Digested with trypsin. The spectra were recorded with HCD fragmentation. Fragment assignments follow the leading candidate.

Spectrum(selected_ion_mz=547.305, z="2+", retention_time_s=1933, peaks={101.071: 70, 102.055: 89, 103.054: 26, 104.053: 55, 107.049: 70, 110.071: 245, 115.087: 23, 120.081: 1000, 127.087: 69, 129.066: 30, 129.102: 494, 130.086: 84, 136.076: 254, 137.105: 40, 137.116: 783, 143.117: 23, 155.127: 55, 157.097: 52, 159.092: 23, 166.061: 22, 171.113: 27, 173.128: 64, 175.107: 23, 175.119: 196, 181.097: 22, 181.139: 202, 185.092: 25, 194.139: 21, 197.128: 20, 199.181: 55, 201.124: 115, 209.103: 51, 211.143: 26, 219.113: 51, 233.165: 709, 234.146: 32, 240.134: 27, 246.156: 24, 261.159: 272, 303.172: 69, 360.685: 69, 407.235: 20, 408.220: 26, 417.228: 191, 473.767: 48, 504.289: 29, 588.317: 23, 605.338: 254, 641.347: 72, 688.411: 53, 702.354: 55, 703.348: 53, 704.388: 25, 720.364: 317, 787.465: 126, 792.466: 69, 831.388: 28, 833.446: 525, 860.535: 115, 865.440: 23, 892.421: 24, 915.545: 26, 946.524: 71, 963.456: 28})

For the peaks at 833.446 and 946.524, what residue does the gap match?
Delta = 113.078; match: leucine or isoleucine (L/I) (residue mass 113.084).

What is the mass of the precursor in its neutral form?
1092.595 Da; that is (m/z − 1.00728) times 2.

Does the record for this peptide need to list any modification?
No.

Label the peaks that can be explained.
y1+ (175.119), y4+ (504.289), y5+ (605.338), y5++ (303.172), y6+ (720.364), y6++ (360.685), y7+ (833.446), y7++ (417.228), y8+ (946.524), y8++ (473.767), b2+ (261.159), y6-H2O+ (702.354), b7-NH3++ (408.220), a2+ (233.165), imm. F (120.081)

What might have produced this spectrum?
FLLDTNKSR
Assignment confidence: 99%